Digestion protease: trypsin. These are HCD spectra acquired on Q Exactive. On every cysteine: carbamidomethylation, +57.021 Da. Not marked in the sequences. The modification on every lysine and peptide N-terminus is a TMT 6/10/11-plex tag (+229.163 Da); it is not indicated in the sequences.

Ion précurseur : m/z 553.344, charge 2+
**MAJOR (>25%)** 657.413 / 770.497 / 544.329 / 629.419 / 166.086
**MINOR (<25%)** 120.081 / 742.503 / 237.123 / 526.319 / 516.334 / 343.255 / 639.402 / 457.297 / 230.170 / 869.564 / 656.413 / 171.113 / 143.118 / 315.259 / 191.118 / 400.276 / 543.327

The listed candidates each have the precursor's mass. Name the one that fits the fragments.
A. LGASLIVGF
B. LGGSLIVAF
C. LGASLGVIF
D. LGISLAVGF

(B)

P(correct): 0.99
Fragment ions: 120.081: imm. F, 143.118: int VA-CO, 166.086: y1, 171.113: int VA, 230.170: tag ion, 237.123: y2, 315.259: a1, 343.255: b1, 400.276: b2, 457.297: b3, 516.334: a4, 526.319: b4-H2O, 544.329: b4, 629.419: a5, 639.402: b5-H2O, 657.413: b5, 742.503: a6, 770.497: b6, 869.564: b7